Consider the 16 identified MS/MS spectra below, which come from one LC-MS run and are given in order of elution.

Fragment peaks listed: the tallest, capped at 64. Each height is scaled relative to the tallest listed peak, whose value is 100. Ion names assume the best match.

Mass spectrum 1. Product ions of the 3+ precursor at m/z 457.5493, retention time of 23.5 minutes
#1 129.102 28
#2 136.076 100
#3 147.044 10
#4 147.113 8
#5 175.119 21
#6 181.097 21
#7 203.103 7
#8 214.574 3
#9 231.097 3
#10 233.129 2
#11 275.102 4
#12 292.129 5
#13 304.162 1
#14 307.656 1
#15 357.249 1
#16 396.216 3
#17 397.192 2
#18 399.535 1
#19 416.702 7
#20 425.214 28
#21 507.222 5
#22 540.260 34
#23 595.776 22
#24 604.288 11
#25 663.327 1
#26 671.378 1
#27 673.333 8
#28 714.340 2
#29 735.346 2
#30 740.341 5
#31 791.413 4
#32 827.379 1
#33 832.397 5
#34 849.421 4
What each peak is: 175.12 = y1, 304.16 = y2, 849.42 = y6, 425.21 = y6²⁺, 540.26 = y8²⁺, 604.29 = y9²⁺, 292.13 = b2, 735.35 = y5-NH3, 832.40 = y6-NH3, 416.70 = y6-NH3²⁺, 595.78 = y9-NH3²⁺, 275.10 = b2-NH3, 203.10 = internal-TE-CO, 231.10 = internal-TE, 136.08 = Y immonium
Sequence: YQTEPYERER
Conf.: very high, 99%
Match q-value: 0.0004

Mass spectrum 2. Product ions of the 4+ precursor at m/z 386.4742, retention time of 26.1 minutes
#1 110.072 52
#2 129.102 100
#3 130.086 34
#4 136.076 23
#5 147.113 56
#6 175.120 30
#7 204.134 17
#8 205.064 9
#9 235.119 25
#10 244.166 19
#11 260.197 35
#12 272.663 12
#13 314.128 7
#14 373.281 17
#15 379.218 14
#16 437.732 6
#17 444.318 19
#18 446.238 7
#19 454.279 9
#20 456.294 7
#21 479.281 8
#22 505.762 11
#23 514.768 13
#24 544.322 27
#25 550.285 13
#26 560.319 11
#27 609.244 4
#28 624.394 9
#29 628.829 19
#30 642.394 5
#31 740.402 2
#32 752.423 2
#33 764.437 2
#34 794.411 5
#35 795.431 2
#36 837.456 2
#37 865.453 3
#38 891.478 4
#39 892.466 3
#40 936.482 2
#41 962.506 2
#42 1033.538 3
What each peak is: 147.11 = y1, 260.20 = y2, 373.28 = y3, 444.32 = y4, 235.12 = b2, 437.73 = b7²⁺, 514.77 = b9²⁺, 550.29 = b10²⁺, 129.10 = y1-H2O, 130.09 = y1-NH3, 505.76 = b9-H2O²⁺, 110.07 = H immonium
Sequence: HPKEPREPGAALLK
Conf.: very high, 99%
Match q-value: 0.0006

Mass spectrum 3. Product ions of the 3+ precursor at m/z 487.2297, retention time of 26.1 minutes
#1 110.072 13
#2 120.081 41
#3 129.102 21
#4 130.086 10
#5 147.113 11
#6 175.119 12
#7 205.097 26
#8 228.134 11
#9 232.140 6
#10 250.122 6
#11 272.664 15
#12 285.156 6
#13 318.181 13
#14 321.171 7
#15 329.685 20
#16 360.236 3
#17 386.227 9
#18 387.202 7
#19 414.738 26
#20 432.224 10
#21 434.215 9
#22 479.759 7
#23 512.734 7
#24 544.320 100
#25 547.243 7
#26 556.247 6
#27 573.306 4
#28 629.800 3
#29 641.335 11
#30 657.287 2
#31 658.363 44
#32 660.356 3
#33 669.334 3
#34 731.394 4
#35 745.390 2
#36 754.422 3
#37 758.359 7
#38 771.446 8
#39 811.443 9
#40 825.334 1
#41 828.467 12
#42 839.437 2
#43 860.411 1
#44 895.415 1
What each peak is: 147.11 = y1, 250.12 = y2, 629.80 = y10²⁺, 758.36 = b6, 895.42 = b7, 512.73 = b8²⁺, 556.25 = b9²⁺, 657.29 = b11²⁺, 129.10 = y1-H2O, 130.09 = y1-NH3, 547.24 = b9-H2O²⁺, 110.07 = H immonium
Sequence: SNVRWDHESVCK
Conf.: high, 90%
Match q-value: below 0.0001

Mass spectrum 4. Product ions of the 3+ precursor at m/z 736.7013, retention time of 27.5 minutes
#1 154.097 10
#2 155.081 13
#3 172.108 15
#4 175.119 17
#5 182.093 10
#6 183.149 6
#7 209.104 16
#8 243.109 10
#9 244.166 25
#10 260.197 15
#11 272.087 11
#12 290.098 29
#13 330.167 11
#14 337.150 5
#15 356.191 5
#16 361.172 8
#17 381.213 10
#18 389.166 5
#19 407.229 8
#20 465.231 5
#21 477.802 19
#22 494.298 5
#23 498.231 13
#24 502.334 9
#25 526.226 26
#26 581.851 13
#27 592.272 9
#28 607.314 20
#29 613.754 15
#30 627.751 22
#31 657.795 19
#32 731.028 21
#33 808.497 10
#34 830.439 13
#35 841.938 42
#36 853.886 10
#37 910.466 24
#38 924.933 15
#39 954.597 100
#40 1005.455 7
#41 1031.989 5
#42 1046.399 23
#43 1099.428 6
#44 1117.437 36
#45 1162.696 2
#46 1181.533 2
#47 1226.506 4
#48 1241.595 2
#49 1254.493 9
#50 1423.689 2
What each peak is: 260.20 = y2, 502.33 = y4, 954.60 = y8, 477.80 = y8²⁺, 1162.70 = y10, 581.85 = y10²⁺, 841.94 = y16²⁺, 910.47 = y17²⁺, 290.10 = b3, 389.17 = b4, 526.23 = b5, 1046.40 = b11, 1117.44 = b12, 1254.49 = b13, 627.75 = b13²⁺, 853.89 = b17²⁺, 272.09 = b3-H2O, 1099.43 = b12-H2O, 361.17 = a4, 498.23 = a5, 1226.51 = a13, 731.03 = p-NH3³⁺, 209.10 = internal-AH
Sequence: SSDVHSSGSSDAHPLLENKLK
Conf.: high, 90%
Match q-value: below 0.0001

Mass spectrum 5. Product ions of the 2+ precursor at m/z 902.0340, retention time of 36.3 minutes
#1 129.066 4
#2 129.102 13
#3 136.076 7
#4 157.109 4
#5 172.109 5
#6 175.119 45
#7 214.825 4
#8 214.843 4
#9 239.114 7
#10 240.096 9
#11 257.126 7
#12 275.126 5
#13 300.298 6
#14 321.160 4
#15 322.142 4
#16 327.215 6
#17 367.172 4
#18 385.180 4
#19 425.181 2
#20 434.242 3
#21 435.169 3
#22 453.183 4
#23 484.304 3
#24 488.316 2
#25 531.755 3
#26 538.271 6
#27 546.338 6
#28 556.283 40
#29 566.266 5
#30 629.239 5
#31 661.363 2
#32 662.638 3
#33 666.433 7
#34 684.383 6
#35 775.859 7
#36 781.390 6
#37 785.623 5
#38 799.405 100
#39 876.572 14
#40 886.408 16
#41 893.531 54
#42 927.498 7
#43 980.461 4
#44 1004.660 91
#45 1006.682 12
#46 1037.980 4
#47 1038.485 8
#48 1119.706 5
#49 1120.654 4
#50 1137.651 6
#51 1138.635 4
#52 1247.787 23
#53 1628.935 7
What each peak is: 175.12 = y1, 666.43 = y6, 876.57 = y8, 1004.66 = y9, 1119.71 = y10, 1247.79 = y11, 327.22 = b3, 556.28 = b5, 684.38 = b6, 799.41 = b7, 927.50 = b8, 1137.65 = b10, 1628.94 = b15, 157.11 = y1-H2O, 538.27 = b5-H2O, 781.39 = b7-H2O, 893.53 = p-NH3²⁺
Sequence: GLRNDKDKPLPPLLAR
Conf.: high, 90%
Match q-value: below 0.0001

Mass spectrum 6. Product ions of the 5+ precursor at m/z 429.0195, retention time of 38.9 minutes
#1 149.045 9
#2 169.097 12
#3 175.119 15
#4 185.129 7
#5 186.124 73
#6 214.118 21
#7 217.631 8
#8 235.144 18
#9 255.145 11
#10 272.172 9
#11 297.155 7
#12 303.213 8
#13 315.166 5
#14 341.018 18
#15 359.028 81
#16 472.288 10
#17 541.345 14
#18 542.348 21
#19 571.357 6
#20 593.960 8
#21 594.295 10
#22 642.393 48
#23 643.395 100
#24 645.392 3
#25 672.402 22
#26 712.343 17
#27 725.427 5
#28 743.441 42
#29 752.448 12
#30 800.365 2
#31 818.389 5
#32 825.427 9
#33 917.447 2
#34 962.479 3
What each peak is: 175.12 = y1, 303.21 = y2, 217.63 = y3²⁺, 712.34 = y5, 825.43 = y6, 962.48 = y7, 593.96 = y15³⁺, 235.14 = a2, 594.30 = y15³⁺ 13C
Sequence: YVVSGSKDETIHIYDMKR
Conf.: high, 90%
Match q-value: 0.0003

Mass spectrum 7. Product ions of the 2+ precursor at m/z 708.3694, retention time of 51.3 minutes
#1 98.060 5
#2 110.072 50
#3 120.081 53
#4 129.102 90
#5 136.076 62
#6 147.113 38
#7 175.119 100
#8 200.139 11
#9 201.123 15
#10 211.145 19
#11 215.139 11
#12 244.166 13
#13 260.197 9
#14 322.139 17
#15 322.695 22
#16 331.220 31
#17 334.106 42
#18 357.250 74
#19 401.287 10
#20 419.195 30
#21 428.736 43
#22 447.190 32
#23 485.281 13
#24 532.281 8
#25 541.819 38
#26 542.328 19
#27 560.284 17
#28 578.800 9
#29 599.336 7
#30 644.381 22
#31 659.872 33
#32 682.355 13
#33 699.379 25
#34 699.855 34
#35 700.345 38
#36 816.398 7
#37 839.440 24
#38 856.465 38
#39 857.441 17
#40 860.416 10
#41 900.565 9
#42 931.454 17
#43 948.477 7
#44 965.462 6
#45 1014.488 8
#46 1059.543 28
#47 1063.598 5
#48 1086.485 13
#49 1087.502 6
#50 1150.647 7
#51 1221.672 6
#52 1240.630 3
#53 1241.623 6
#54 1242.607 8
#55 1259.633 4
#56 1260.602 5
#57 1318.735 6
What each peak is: 175.12 = y1, 331.22 = y2, 644.38 = y5, 856.47 = y7, 428.74 = y7²⁺, 485.28 = y8²⁺, 541.82 = y9²⁺, 599.34 = y10²⁺, 334.11 = b3, 447.19 = b4, 1241.62 = b11, 839.44 = y7-NH3, 419.20 = a4, 699.86 = p-NH3²⁺, 682.36 = internal-PDEALR
Sequence: MSDLIPDEALRR
Conf.: very high, 99%
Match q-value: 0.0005

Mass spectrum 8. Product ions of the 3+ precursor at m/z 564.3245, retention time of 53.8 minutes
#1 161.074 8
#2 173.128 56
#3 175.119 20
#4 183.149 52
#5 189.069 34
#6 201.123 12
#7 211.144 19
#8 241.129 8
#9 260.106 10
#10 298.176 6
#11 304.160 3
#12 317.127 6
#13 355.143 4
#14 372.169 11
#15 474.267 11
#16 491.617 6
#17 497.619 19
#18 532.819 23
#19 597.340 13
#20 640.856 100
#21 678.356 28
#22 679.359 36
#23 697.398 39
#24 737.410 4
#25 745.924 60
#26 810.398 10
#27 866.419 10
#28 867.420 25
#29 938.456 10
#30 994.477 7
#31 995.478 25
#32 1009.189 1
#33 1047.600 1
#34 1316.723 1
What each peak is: 175.12 = y1, 532.82 = y10²⁺, 597.34 = y11²⁺, 640.86 = y12²⁺, 697.40 = y13²⁺, 745.92 = y14²⁺, 497.62 = y14³⁺, 201.12 = b2, 298.18 = b3, 1047.60 = y10-NH3, 737.41 = y14-NH3²⁺, 173.13 = a2, 183.15 = internal-LP-CO, 211.14 = internal-LP
Sequence: SLPLSEGGPPLRIAQR
Conf.: high, 90%
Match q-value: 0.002
Probably co-isolated: MGAGMGFGLER (2+, m/z 563.26): 189.07 = b2, 260.11 = b3, 304.16 = y2, 317.13 = b4, 474.27 = y4, 678.36 = y6, 866.42 = y8, 994.48 = y10

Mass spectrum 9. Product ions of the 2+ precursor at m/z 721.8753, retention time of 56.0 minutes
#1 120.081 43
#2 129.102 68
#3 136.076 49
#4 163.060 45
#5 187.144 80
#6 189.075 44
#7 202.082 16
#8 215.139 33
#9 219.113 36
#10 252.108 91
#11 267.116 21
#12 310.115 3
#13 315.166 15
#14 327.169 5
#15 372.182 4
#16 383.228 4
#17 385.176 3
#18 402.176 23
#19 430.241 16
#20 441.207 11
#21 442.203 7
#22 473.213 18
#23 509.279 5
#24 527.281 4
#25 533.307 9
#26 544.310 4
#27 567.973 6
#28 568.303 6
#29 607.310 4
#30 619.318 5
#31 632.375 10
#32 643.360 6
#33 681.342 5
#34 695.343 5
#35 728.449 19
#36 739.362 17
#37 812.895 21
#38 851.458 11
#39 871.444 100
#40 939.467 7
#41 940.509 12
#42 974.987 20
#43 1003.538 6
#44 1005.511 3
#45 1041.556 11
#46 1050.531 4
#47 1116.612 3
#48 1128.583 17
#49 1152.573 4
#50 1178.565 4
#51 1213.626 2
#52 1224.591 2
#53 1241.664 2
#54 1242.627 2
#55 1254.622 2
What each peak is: 430.24 = y4, 871.44 = y8, 1041.56 = y10, 1128.58 = y11, 1241.66 = y12, 202.08 = b2, 315.17 = b3, 385.18 = b4-NH3, 441.21 = b5-H2O
Sequence: NSLSGIPMNVPASR
Conf.: high, 90%
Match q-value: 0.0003

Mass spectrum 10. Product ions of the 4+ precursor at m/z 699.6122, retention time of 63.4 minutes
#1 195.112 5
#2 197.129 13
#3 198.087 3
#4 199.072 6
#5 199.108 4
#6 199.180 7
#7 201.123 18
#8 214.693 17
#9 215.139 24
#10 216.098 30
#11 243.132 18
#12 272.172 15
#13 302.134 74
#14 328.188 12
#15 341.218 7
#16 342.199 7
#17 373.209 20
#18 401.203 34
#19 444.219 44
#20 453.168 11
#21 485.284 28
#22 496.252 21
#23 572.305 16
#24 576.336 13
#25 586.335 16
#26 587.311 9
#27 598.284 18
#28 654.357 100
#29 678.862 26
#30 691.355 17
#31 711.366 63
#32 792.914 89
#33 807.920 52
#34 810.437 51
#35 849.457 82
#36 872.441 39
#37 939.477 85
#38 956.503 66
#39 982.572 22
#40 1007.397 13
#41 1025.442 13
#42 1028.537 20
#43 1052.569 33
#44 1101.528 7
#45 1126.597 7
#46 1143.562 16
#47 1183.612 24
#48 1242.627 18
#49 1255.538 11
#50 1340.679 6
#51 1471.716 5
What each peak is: 576.34 = y5, 691.36 = y6, 1028.54 = y9, 1143.56 = y10, 1242.63 = y11, 807.92 = y15²⁺, 872.44 = y16²⁺, 598.28 = b5, 711.37 = b6, 810.44 = b7, 939.48 = b8, 1052.57 = b9, 302.13 = internal-EAT, 328.19 = internal-IVD, 373.21 = internal-ATSI, 401.20 = internal-LDTA
Sequence: KPNEELVELEATSIVDHSLDTAKEK
Conf.: high, 90%
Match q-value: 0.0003

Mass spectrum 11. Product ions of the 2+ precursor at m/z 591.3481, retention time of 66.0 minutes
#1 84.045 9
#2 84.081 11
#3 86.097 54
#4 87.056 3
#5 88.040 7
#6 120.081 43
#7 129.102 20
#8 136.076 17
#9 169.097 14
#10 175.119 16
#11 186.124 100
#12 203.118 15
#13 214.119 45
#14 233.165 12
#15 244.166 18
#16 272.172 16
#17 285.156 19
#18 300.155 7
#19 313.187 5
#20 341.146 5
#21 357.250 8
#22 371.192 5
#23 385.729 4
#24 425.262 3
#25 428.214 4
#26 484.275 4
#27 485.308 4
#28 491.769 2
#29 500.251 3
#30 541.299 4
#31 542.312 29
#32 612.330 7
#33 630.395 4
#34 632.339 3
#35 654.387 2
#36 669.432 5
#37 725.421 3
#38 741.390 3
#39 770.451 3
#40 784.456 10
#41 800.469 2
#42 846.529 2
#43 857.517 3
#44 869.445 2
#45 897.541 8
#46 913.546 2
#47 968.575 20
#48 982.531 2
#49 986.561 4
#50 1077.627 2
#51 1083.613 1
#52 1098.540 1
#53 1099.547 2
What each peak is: 244.17 = y2, 357.25 = y3, 485.31 = y4, 669.43 = y6, 784.46 = y7, 897.54 = y8, 968.58 = y9, 214.12 = b2, 285.16 = b3, 129.10 = y1-H2O, 87.06 = a1, 186.12 = a2, 300.16 = internal-ALD, 313.19 = internal-ALQ, 371.19 = internal-ALDA, 428.21 = internal-DALQ, 84.05 = Q-NH3 immonium, 84.08 = K-NH3 immonium, 86.10 = L/I immonium, 88.04 = D immonium
Sequence: NVALDALQLPK
Conf.: very high, 99%
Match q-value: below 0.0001

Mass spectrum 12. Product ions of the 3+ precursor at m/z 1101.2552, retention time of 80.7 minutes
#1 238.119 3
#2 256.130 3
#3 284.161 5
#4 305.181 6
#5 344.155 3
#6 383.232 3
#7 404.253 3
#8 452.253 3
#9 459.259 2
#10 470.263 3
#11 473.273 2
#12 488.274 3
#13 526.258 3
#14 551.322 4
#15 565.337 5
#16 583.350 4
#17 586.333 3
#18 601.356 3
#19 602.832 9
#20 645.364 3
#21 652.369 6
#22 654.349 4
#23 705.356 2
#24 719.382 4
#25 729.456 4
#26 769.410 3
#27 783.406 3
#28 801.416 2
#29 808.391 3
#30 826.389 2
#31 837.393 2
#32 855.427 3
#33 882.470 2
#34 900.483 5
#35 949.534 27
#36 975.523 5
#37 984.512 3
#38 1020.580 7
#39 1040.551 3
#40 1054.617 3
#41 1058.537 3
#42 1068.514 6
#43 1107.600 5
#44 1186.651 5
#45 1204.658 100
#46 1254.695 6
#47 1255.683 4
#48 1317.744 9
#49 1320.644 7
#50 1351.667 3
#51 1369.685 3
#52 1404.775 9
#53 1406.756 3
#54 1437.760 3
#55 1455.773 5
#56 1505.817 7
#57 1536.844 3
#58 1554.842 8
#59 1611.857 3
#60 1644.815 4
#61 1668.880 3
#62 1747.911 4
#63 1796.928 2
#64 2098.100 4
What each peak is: 305.18 = y3, 404.25 = y4, 551.32 = y5, 652.37 = y6, 383.23 = y7²⁺, 949.53 = y9, 1020.58 = y10, 1107.60 = y11, 1204.66 = y12, 602.83 = y12²⁺, 1317.74 = y13, 1404.78 = y14, 1505.82 = y15, 1747.91 = y18, 488.27 = b5, 601.36 = b6, 729.46 = b7, 1054.62 = b10, 1254.70 = b12, 1455.77 = b15, 1554.84 = b16, 1611.86 = b17, 1668.88 = b18, 1796.93 = b19, 2098.10 = b22, 1186.65 = y12-H2O, 284.16 = b3-H2O, 470.26 = b5-H2O, 583.35 = b6-H2O, 1437.76 = b15-H2O, 719.38 = b15-H2O²⁺, 1536.84 = b16-H2O, 769.41 = b16-NH3²⁺, 984.51 = b21-NH3²⁺, 1040.55 = b22-H2O²⁺, 238.12 = internal-PSA-H2O, 256.13 = internal-PSA, 344.16 = internal-GGQT, 645.36 = internal-PSLTFV
Sequence: LSTVSLKPLDEAGGSVGGQTSLPSAPSLTFVTGK
Conf.: very high, 99%
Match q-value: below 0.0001

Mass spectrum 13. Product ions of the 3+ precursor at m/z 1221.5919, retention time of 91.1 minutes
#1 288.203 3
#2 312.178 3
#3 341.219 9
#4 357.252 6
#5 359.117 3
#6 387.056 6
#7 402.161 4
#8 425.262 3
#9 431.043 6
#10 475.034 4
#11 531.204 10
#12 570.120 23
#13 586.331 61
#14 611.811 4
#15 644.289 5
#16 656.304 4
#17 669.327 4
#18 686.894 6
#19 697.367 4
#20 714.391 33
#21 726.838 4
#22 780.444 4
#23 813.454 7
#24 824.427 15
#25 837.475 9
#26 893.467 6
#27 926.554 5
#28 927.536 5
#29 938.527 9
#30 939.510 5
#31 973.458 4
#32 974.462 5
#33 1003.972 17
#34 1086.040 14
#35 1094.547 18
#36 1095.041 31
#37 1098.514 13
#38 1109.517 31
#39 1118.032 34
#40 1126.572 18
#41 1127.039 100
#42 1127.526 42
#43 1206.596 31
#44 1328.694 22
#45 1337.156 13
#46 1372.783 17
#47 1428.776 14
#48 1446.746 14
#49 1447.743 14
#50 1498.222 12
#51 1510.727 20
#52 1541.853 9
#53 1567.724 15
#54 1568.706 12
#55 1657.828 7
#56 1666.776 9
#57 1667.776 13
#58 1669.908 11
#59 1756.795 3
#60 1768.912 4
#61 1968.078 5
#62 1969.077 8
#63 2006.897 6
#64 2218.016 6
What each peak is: 357.25 = y3, 611.81 = y10²⁺, 669.33 = y11²⁺, 726.84 = y12²⁺, 1567.72 = y13, 1666.78 = y14, 402.16 = b4, 531.20 = b5, 644.29 = b6, 1446.75 = b13, 1657.83 = b15, 973.46 = b9-H2O, 974.46 = b9-NH3, 1447.74 = b13 13C, 1667.78 = y14 13C
Sequence: ATNDEIFSILKDVPNPNQVDDDDEGFRFNPLK
Conf.: high, 90%
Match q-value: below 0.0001

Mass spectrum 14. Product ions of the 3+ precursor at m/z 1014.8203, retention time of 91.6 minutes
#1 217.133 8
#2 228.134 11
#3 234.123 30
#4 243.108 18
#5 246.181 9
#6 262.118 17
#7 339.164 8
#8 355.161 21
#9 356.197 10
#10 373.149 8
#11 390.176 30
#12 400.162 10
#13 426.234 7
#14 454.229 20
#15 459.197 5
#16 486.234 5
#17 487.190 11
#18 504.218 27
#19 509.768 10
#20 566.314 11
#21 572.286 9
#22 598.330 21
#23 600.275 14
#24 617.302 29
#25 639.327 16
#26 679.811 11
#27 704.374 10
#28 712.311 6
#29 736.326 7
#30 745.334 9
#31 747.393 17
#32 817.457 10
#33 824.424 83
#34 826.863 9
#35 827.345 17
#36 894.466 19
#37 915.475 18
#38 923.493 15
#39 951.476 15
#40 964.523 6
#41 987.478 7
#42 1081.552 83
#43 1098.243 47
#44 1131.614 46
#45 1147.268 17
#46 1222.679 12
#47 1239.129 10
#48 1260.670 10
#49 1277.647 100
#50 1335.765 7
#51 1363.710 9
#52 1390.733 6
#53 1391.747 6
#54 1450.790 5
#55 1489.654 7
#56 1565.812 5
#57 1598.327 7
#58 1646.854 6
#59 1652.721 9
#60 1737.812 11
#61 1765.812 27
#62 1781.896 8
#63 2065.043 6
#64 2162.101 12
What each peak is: 598.33 = y6, 824.42 = y8, 923.49 = y9, 1277.65 = y13, 639.33 = y13²⁺, 1390.73 = y14, 400.16 = b4, 679.81 = b13²⁺, 1489.65 = b14, 745.33 = b14²⁺, 1652.72 = b15, 826.86 = b15²⁺, 1765.81 = b16, 736.33 = b14-H2O²⁺, 1737.81 = a16, 355.16 = internal-PGAE, 454.23 = internal-PGAEV, 1391.75 = y14 13C
Sequence: APCQAGDLRDMISMYLPGAEVPEPAAPSR
Conf.: high, 90%
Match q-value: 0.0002
Probably co-isolated: NFQNIFPPSATLHLSNIPPSVSEDDLKSLFSSNGGVVK (4+, m/z 1014.77): 246.18 = y2, 262.12 = b2, 390.18 = b3, 504.22 = b4, 617.30 = b5, 747.39 = y8, 894.47 = y9, 1222.68 = y12, 1335.77 = y13, 1450.79 = y14, 1565.81 = y15, 1781.90 = b16, 2065.04 = y20, 2162.10 = y21

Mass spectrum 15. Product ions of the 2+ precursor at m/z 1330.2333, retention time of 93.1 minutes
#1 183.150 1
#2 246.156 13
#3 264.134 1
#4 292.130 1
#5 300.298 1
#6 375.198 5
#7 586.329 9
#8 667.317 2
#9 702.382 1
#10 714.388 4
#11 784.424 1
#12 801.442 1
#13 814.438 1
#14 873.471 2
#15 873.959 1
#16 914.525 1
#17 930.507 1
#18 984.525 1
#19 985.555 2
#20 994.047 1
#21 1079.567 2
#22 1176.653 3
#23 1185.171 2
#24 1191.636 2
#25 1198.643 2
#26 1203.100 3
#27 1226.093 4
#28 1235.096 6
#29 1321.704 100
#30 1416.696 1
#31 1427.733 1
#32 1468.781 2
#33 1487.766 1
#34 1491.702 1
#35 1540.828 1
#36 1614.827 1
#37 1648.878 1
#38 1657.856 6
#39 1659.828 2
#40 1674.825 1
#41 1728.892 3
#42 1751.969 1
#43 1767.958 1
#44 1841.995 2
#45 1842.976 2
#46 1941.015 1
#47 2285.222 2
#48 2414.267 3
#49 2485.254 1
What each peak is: 246.16 = y2, 375.20 = y3, 667.32 = y5, 1191.64 = y10, 873.47 = y15²⁺, 292.13 = b2, 702.38 = b6, 801.44 = b7, 914.53 = b8, 985.56 = b9, 2285.22 = b20, 2414.27 = b21, 1657.86 = y14-NH3, 1728.89 = y15-NH3, 1842.00 = y16-NH3, 1941.02 = y17-NH3, 784.42 = b7-NH3, 1198.64 = b21-H2O²⁺, 264.13 = a2, 1321.70 = p-NH3²⁺
Sequence: QYPISLVLAPTRELAVQIYEEAR
Conf.: high, 90%
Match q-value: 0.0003

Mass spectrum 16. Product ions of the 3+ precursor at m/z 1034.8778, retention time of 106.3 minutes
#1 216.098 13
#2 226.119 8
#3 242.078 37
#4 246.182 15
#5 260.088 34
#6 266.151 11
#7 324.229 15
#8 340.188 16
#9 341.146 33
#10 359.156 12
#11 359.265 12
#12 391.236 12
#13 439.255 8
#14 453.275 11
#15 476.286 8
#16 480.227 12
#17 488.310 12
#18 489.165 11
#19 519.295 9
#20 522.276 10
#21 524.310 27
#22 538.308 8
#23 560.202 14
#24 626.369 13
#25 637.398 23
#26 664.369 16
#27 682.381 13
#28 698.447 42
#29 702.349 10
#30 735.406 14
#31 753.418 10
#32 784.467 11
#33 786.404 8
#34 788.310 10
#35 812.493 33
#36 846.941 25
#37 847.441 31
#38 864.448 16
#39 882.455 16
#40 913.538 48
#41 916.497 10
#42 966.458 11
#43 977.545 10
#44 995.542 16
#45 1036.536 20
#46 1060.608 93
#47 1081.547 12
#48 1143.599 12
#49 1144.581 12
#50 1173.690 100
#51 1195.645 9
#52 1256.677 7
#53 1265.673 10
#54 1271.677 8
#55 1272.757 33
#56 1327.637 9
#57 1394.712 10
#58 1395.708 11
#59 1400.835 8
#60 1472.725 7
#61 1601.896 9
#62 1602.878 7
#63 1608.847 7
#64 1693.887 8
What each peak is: 246.18 = y2, 359.27 = y3, 488.31 = y4, 698.45 = y6, 812.49 = y7, 913.54 = y8, 1060.61 = y9, 1173.69 = y10, 1272.76 = y11, 1601.90 = y15, 260.09 = b3, 359.16 = b4, 682.38 = b7, 753.42 = b8, 882.46 = b9, 995.54 = b10, 242.08 = b3-H2O, 341.15 = b4-H2O, 664.37 = b7-H2O, 735.41 = b8-H2O, 864.45 = b9-H2O, 1195.65 = b12-H2O, 216.10 = internal-SQ, 324.23 = internal-PLL, 340.19 = internal-PLE, 453.28 = internal-PLEI, 524.31 = internal-PLLAE, 637.40 = internal-PLLAEI
Sequence: DGSVPLLAEIFAGGCAGGSQVIFTNPLEIVK
Conf.: very high, 99%
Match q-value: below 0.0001

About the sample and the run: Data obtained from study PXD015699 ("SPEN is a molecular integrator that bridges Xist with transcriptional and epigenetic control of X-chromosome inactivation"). The sample derives from Mus musculus. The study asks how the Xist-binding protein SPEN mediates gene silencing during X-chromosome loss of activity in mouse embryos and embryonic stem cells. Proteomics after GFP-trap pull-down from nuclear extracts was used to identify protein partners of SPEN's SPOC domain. Sample details: material: nuclear extract; extract: GFP-trap immunoprecipitate. Protease used: trypsin. Peptides were fragmented with HCD and the spectra were recorded on Q Exactive HF-X.